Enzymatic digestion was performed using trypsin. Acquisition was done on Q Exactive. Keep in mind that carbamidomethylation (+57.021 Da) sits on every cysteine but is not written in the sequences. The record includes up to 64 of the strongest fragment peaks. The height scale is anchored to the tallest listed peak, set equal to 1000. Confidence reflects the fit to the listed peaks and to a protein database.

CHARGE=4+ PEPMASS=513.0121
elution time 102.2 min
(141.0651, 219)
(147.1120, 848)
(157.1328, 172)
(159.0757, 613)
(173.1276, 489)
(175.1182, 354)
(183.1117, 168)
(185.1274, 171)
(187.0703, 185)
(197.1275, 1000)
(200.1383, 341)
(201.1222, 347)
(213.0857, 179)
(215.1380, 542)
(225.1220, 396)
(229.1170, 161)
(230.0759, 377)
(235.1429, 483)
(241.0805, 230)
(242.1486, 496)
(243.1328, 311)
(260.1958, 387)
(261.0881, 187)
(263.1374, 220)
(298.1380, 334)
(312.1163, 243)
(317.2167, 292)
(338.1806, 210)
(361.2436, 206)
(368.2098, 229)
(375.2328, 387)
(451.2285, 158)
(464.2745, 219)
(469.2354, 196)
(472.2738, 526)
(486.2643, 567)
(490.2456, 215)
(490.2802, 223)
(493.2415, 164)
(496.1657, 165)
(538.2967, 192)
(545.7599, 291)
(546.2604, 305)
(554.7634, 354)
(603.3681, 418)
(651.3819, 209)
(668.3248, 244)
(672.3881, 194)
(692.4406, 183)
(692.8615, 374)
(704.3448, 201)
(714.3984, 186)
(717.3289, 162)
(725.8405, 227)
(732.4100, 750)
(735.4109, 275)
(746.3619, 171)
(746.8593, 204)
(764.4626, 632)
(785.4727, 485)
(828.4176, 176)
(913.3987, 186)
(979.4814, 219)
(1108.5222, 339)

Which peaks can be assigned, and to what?
147.1120  y1+
183.1117  b2-NH3+
200.1383  b2+
260.1958  y2+
317.2167  y3+
368.2098  y6++
469.2354  b5-NH3+
486.2643  b5+
490.2456  y8++
545.7599  y9-H2O++
546.2604  y9-H2O++ 13C
554.7634  y9++
668.3248  y11++
717.3289  y12-NH3++
725.8405  y12++
735.4109  y6+
828.4176  b8+
979.4814  y8+
1108.5222  y9+

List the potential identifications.
KAGTQIDNIEEDFRDGLK
Confidence: 0.99

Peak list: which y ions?
y1, y2, y3, y6, y8, y9, y11 and y12.

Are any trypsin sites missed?
Missed cleavages: 2; C-terminal to K1 and R14.

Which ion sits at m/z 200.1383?
m/z 200.1383, ion b2+, the first 2 residues (KA), charge 1+.